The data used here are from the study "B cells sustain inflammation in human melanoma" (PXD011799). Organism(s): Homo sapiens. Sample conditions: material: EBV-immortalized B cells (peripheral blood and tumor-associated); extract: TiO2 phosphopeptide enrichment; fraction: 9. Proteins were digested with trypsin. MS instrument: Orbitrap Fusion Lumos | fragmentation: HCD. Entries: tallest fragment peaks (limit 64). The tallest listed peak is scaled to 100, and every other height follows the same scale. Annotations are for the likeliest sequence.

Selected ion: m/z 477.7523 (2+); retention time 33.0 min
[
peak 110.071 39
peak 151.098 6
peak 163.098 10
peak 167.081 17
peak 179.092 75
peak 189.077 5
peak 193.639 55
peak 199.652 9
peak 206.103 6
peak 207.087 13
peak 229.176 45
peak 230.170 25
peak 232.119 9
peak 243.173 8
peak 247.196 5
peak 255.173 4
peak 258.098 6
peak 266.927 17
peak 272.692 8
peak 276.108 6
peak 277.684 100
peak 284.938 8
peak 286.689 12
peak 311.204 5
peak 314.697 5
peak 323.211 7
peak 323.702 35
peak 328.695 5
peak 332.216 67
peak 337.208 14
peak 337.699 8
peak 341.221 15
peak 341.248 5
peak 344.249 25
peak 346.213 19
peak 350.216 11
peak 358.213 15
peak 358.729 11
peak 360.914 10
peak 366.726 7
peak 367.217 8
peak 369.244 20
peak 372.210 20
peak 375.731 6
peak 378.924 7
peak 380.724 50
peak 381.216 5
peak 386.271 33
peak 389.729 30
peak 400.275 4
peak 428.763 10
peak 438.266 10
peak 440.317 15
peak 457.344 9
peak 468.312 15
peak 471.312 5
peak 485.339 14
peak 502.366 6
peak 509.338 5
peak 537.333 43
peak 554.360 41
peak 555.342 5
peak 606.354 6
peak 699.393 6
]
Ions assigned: 230.170 intact tag, 400.275 b2, 428.763 parent-H3PO4²⁺, 471.312 b3
Best match: [TMT6plex]-VAAAAS[Phospho]R
Conf.: leaning, 80%
Precursor neutral mass: 953.490 Da